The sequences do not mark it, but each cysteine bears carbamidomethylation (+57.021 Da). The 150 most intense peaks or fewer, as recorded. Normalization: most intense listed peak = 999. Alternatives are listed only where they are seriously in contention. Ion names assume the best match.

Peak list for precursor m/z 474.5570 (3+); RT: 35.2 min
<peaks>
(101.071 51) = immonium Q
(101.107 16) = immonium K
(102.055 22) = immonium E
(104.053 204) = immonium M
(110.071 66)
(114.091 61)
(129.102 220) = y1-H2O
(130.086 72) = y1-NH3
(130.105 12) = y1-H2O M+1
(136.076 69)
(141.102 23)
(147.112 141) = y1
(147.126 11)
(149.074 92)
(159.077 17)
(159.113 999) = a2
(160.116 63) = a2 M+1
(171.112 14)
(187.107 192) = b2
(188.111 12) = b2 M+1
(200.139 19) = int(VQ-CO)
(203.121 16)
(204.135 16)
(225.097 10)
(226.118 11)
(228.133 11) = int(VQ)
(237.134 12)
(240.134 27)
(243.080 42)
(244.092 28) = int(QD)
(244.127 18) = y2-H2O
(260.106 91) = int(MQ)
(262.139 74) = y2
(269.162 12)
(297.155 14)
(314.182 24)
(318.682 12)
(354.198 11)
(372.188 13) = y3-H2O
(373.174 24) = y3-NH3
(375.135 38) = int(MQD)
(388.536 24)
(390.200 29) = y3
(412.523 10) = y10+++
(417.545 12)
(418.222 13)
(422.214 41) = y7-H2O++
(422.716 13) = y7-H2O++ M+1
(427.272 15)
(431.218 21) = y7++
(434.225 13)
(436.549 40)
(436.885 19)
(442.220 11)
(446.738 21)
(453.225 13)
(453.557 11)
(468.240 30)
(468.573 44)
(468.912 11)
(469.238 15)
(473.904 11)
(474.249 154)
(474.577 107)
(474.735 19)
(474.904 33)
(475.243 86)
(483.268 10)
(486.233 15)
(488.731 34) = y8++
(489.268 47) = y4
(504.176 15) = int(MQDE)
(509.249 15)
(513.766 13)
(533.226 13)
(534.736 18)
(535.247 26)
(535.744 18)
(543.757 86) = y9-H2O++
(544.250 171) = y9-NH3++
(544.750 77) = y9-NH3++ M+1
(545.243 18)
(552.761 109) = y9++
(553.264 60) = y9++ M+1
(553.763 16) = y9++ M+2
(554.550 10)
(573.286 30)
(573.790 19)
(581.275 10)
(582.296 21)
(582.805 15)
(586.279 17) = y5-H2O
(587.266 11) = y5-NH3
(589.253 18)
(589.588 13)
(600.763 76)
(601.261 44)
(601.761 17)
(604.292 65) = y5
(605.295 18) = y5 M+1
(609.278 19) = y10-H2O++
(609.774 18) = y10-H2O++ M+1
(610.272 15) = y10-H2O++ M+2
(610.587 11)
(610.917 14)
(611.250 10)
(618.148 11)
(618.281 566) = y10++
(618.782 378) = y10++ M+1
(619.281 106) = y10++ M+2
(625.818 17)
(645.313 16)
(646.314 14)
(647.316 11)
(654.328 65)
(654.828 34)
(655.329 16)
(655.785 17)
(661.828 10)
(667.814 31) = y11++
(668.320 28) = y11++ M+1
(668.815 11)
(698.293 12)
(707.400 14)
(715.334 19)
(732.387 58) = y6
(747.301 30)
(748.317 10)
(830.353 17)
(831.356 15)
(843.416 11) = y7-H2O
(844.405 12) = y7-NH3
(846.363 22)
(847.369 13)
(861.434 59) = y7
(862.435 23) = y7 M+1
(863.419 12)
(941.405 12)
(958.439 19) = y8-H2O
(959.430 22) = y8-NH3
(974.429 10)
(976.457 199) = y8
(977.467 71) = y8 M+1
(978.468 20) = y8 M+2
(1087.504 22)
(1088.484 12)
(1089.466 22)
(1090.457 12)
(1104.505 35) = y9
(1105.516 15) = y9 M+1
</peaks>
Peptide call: SVMQDEKDVQDK
Assignment confidence: high, 99%
Competing matches: none in contention
Elemental formula: C57H96N16O24S; Precursor mass error: -0.9 ppm; Backbone bonds with an ion: 11 of 11; Stretches of unproven order: none

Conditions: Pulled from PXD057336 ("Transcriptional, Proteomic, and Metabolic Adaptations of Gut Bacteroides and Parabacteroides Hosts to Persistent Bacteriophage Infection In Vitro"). Enzymatic digestion was performed using trypsin. Instrument: Orbitrap Exploris 480, HCD.